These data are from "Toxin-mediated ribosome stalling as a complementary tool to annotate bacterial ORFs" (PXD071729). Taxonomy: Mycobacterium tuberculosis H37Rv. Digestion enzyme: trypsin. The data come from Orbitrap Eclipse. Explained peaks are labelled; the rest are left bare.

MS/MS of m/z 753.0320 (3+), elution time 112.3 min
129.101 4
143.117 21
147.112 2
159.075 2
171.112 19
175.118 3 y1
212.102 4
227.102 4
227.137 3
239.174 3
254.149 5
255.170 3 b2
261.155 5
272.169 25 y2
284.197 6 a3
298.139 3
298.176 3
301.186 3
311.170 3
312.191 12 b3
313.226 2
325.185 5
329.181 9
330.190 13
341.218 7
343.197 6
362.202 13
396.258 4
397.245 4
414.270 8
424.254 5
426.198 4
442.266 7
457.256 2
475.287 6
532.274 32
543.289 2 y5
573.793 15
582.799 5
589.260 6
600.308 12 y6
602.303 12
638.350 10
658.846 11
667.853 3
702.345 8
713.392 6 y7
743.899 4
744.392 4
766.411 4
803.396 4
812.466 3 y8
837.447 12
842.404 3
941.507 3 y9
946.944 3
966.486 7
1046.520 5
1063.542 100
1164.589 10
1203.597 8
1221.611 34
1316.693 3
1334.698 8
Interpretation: [Acetyl]-VIGLSTGSDDDDVEVIGGVDPR (90%)
Modifications: acetylation on the N-terminus
Matched intensity: 13%
Source protein: Bacterial proteasome activator (bpa, P9WKX3)
Residues: 2-23
Species: Mycobacterium tuberculosis
Likely co-fragmented peptide: AVIGTPEAQYITNK (2+), giving 147.112 = y1, 171.112 = b2, 261.155 = y2, 341.218 = b4, 362.202 = y3, 442.266 = b5, 475.287 = y4, 638.350 = y5, 766.411 = y6, 837.447 = y7, 966.486 = y8, 1063.542 = y9, 1164.589 = y10, 1221.611 = y11, 1334.698 = y12